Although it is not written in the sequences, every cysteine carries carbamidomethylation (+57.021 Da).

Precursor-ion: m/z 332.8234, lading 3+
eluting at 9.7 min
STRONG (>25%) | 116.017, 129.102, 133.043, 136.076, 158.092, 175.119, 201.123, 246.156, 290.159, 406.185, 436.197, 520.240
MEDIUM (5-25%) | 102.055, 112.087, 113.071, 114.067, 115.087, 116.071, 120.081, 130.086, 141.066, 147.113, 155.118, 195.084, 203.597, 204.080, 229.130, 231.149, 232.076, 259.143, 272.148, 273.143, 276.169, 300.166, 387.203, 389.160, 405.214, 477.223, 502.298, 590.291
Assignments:
mz,ion
102.055,imm. E
112.087,imm. R-NH3
120.081,imm. F
133.043,imm. C(cam)
158.092,y1-NH3
175.119,y1
195.084,y3-NH3 2+
203.597,y3 2+
204.080,internal-AC-CO
229.130,y2-NH3
232.076,internal-AC
246.156,y2
259.143,b2-NH3
276.169,b2
387.203,b3-H2O
389.160,y3-NH3
405.214,b3
406.185,y3
477.223,y4
520.240,b4
Call: KFEDACAR, 99%
Modified residues: only the fixed ones | Chemical formula: C41H65N13O14S | Calculated monoisotopic mass: 995.4495 Da | Explained intensity: 55% | Precursor neutral mass: 995.448 Da

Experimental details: The proteins underwent trypsin digestion. The mass spectrometer used was Q Exactive HF, with HCD as the fragmentation method.